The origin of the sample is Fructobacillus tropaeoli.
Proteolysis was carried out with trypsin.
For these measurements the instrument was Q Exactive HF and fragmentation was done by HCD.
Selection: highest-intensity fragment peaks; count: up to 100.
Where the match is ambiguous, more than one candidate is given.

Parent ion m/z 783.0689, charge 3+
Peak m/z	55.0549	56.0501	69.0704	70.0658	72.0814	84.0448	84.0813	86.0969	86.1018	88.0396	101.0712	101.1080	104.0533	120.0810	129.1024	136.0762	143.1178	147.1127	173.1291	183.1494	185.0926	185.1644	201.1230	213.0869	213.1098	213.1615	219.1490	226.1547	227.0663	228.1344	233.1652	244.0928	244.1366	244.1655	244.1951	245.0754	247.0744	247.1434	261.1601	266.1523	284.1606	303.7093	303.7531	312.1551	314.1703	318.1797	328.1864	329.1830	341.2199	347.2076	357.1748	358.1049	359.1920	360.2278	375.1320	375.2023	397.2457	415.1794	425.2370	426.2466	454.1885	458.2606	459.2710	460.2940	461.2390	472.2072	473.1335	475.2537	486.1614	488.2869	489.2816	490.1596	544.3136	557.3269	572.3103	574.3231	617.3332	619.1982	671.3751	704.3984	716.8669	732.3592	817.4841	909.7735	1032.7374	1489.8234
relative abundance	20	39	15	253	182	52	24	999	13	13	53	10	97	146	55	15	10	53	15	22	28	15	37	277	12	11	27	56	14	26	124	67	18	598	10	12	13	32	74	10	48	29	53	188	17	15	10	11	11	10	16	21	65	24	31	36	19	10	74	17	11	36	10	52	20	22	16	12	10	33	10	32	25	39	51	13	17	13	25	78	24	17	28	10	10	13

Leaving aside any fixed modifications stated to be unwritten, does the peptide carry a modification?
None.

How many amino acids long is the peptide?
Number of residues: 21.

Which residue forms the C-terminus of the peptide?
K (lysine).

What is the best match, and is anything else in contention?
FLGGIEDMQDLPDVLFVVDPK [secure, 99%]

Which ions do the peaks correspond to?
86.10: L/I immonium | 244.17: y2 | 213.09: internal-PD | 70.07: P immonium | 312.16: internal-PDV | 72.08: V immonium | 120.08: F immonium | 233.17: a2 | 104.05: M immonium | 704.40: y6 | 261.16: b2 | 425.24: internal-LPDV | 244.09: internal-QD | 359.19: y3 | 226.15: y2-H2O | 129.10: y1-H2O | 147.11: y1 | 101.07: Q immonium | 460.29: a5 | 84.04: E-H2O immonium | 572.31: internal-PDVLF | 557.33: y5 | 458.26: y4 | 375.20: b4 | 488.29: b5 | 490.16: internal-DMQD | 247.14: internal-FV | 375.13: internal-DMQ | 185.09: internal-PD-CO | 817.48: y7 | 219.15: internal-FV-CO | 228.13: internal-LGG | 671.38: internal-PDVLFV | 84.08: K-NH3 immonium | 360.23: internal-VLF | 461.24: internal-FVVD | 617.33: b6 | 314.17: internal-VVD | 732.36: b7 | 357.17: internal-QDL | 185.16: internal-VL-CO | 318.18: b3 | 227.07: internal-ED-H2O | 88.04: D immonium | 247.07: internal-DM | 475.25: internal-DVLF | 245.08: internal-ED | 341.22: internal-LGGI | 213.16: internal-VL | 415.18: internal-GIED | 328.19: internal-DVL | 347.21: a4 | 101.11: K immonium

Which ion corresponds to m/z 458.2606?
The m/z 458.2606 peak is y4, meaning the last 4 residues (VDPK), charge 1+.

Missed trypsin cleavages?
No site was missed.

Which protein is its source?
Small ribosomal subunit protein uS2 (rpsB, A0A3F3H1K1), residues 147 to 167.

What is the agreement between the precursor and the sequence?
The m/z should be 783.0679 in theory, so the error is +1.3 ppm.